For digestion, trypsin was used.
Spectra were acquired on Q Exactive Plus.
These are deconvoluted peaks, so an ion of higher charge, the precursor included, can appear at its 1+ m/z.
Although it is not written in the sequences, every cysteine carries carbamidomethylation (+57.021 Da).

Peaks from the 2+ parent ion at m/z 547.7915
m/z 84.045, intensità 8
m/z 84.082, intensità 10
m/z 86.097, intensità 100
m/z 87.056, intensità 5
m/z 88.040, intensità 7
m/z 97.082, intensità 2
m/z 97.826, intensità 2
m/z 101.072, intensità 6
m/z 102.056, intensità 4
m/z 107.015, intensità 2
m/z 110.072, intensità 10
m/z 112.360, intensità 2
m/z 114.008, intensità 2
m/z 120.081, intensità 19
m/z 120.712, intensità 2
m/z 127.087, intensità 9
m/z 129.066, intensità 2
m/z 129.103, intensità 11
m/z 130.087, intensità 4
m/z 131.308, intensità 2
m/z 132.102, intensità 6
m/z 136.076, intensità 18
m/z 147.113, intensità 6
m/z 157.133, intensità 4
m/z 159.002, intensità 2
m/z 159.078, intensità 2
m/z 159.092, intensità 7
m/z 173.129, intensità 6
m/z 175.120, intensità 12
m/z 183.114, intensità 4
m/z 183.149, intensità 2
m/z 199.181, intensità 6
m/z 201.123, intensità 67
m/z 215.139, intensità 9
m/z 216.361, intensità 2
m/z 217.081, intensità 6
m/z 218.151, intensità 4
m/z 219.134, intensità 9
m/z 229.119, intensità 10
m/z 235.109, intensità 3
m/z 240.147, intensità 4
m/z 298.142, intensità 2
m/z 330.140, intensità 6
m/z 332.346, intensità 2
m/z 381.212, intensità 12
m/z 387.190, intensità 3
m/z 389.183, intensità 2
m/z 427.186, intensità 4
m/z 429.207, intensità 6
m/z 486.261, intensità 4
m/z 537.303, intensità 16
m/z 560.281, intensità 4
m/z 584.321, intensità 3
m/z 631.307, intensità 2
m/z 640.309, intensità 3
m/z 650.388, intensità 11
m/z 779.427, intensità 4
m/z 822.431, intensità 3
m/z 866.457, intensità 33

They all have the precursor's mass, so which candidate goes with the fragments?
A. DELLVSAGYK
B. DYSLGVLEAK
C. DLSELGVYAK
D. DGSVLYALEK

C, namely DLSELGVYAK.

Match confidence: near certain
Fragment ions: 147.113 -> y1, 218.151 -> y2, 381.212 -> y3, 537.303 -> y5, 650.388 -> y6, 779.427 -> y7, 866.457 -> y8, 229.119 -> b2, 129.103 -> y1-H2O, 130.087 -> y1-NH3, 298.142 -> b3-H2O, 427.186 -> b4-H2O, 88.040 -> a1, 201.123 -> a2, 217.081 -> internal SE, 235.109 -> internal YA, 387.190 -> internal SELG, 84.045 -> Imm-E-H2O, 84.082 -> Imm-K-NH3, 86.097 -> Imm-L/I, 102.056 -> Imm-E, 136.076 -> Imm-Y